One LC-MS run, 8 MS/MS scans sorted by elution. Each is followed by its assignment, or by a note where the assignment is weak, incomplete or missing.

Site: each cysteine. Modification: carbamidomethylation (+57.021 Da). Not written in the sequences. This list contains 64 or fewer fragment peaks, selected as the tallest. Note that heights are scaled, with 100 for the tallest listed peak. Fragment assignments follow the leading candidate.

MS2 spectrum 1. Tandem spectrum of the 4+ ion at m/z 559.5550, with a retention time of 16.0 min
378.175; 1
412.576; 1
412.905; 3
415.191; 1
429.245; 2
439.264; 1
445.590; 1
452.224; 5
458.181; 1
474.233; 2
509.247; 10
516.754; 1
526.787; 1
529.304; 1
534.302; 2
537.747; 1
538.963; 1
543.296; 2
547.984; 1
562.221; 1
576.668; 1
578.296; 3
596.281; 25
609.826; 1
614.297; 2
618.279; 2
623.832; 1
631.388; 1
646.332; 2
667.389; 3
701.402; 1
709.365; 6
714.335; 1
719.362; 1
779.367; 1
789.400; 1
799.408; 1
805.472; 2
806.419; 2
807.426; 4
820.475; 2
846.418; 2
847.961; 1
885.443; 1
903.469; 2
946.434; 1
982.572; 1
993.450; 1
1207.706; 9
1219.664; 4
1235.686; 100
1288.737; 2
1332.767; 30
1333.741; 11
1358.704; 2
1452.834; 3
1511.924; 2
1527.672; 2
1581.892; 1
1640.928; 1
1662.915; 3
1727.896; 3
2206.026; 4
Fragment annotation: 452.224 [y4], 509.247 [y5], 596.281 [y6], 709.365 [y7], 806.419 [y8], 903.469 [y9], 543.296 [b4], 534.302 [b9++], 1235.686 [b11], 820.475 [b15++], 378.175 [y3-NH3], 789.400 [y8-NH3], 415.191 [int(REE)]
Candidate sequences:
- KREEAPSLRPAPPPISGGGYR - 0.90
Error: -0.5 ppm
Source protein: Fibrinogen beta chain (FGB, P02675)
Species: Homo sapiens

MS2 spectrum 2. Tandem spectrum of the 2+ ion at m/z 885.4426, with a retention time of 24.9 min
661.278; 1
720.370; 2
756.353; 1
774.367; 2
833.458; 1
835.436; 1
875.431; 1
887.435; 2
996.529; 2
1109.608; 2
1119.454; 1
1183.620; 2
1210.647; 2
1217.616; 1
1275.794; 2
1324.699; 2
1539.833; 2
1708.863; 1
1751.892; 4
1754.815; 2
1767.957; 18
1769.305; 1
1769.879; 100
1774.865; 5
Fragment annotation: 720.370 [y6], 833.458 [y7], 996.529 [y8], 1109.608 [y9], 1210.647 [y10], 1324.699 [y11], 1539.833 [y13], 661.278 [b6], 774.367 [b7], 756.353 [b7-H2O], 1769.879 [precursor]
Candidate sequences:
- DDSKNTLYLQMNSLK - 0.90
Error: +2.3 ppm
Source protein: Immunoglobulin heavy variable 3-15 (IGHV3-15, A0A0B4J1V0)
Species: Homo sapiens

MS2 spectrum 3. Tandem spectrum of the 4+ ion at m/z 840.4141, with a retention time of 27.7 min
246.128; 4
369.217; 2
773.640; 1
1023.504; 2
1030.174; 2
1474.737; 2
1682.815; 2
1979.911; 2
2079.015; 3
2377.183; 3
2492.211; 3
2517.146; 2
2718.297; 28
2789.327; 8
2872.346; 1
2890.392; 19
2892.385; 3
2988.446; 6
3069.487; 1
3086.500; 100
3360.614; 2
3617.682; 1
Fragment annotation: 1474.737 [y12], 1979.911 [y17], 2377.183 [y21], 2988.446 [y27], 2872.346 [y26-NH3], 2079.015 [b20-H2O], 246.128 [a2]
Candidate sequences:
- CLPVTAPENGKIVSSAMEPDREYHFGQAVR - 0.60

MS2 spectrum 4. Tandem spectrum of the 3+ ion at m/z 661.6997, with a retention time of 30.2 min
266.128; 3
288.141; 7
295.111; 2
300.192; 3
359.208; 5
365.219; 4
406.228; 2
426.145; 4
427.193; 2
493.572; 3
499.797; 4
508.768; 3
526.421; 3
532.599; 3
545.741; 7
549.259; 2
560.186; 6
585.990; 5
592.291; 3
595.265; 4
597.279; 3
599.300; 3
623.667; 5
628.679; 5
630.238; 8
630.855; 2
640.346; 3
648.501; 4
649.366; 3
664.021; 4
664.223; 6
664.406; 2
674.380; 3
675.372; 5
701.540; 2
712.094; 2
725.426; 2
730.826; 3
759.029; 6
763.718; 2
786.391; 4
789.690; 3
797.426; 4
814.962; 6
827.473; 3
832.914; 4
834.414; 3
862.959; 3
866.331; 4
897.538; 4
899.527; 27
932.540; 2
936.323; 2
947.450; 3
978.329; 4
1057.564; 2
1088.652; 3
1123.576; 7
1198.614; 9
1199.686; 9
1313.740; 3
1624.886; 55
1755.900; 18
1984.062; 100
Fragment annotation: 674.380 [y6], 899.527 [y8], 499.797 [y9++], 1313.740 [y12], 1624.886 [y15], 1755.900 [y16], 628.679 [y17+++], 359.208 [b3], 300.192 [int(ISV)]
Candidate sequences:
- VKMPDVDISVPKIEGDLK - 0.90
Error: +0.7 ppm
Source protein: Neuroblast differentiation-associated protein AHNAK (AHNAK, Q09666)
Species: Homo sapiens

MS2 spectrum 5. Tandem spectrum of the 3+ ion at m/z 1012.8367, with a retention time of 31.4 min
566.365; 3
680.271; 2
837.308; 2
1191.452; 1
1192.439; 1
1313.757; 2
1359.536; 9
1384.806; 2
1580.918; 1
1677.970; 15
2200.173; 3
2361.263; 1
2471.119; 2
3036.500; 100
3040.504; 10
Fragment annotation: 566.365 [y5], 1313.757 [y12], 1384.806 [y13], 1580.918 [y15], 1677.970 [y16], 2200.173 [y21], 837.308 [b6], 1191.452 [b9], 1359.536 [b11], 680.271 [b11++], 2471.119 [b22], 3036.500 [precursor]
Candidate sequences:
- KCCVECPPCPAPPVAGPSVFLFPPKPK - 0.90
Error: -0.4 ppm
Source protein: Immunoglobulin heavy constant gamma 2 (IGHG2, P01859)
Species: Homo sapiens

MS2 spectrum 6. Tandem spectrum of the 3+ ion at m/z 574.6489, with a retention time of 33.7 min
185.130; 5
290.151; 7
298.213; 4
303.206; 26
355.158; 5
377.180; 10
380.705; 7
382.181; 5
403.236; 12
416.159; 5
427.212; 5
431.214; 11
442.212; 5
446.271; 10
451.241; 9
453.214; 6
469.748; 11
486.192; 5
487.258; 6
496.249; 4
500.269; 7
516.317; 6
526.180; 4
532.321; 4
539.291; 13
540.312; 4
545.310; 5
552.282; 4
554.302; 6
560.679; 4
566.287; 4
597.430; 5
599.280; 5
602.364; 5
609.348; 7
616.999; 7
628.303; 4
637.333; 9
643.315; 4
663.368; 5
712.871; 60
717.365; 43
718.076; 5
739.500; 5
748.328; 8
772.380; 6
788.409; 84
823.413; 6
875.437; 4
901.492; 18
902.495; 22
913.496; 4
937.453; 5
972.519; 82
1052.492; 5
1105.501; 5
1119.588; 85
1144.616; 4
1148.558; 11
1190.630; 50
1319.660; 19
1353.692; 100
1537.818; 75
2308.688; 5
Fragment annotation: 717.365 [y6], 788.409 [y7], 901.492 [y8], 451.241 [y8++], 972.519 [y9], 1119.588 [y10], 1190.630 [y11], 1353.692 [y12], 712.871 [y13++], 1537.818 [y14], 185.130 [b2], 298.213 [b3], 532.321 [b5], 643.315 [y5-NH3], 290.151 [int(AFA)], 403.236 [int(AFAL)], 453.214 [int(AYAF)]
Candidate sequences:
- ALLAYAFALAGNQDKR - 0.99
Error: -0.7 ppm
Source protein: Alpha-2-macroglobulin (A2M, P01023)
Species: Homo sapiens

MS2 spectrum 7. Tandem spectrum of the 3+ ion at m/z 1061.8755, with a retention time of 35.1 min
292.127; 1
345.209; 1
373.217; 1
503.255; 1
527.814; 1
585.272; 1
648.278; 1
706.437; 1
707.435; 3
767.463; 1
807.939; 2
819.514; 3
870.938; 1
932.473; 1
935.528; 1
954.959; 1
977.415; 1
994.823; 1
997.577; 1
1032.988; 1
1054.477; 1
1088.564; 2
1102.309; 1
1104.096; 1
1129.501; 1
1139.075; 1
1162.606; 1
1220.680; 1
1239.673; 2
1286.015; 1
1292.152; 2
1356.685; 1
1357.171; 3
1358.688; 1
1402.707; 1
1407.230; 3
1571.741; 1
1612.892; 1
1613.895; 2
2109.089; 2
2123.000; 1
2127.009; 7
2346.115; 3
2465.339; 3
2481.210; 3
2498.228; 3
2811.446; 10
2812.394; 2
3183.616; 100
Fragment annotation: 706.437 [y6], 819.514 [y7], 1239.673 [y11], 1612.892 [y14], 1104.096 [y20++], 1356.685 [y25++], 2811.446 [y26], 977.415 [b10], 1571.741 [b16], 345.209 [y6-NH3++], 3183.616 [precursor], 1613.895 [y14 isotope]
Candidate sequences:
- TTGIVMDSGDGVTHTVPIYEGYALPHAILR - 0.60

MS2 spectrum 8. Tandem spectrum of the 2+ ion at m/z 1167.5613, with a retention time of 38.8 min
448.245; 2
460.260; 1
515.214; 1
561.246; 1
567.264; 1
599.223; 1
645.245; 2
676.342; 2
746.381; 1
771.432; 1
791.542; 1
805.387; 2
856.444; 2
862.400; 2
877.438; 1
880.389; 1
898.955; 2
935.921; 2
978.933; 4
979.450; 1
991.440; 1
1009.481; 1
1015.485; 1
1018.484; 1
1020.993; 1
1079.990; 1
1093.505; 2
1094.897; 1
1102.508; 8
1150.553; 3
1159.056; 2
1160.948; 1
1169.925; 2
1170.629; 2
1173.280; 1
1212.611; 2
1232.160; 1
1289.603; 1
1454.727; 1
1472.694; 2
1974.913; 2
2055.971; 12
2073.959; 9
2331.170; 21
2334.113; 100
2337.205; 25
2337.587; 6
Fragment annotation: 880.389 [y7], 1472.694 [y13], 676.342 [b5], 805.387 [b6], 862.400 [b7], 1212.611 [b11], 1454.727 [b13], 1974.913 [b17], 2073.959 [b18], 935.921 [b16-NH3++], 978.933 [b17-H2O++], 979.450 [b17-NH3++], 2055.971 [b18-H2O], 1093.505 [b19-NH3++], 1159.056 [precursor-NH3++], 2334.113 [precursor]
Candidate sequences:
- RLDYQEGPPGVEISCWSVEL - 0.90
Error: +3.5 ppm
Source protein: Inter-alpha-trypsin inhibitor heavy chain H4 (ITIH4, Q14624)
Species: Homo sapiens

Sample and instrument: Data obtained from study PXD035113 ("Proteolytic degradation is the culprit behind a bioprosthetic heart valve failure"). The origin of the sample is Homo sapiens. Peptides were produced with trypsin as the protease. Instrument: maXis.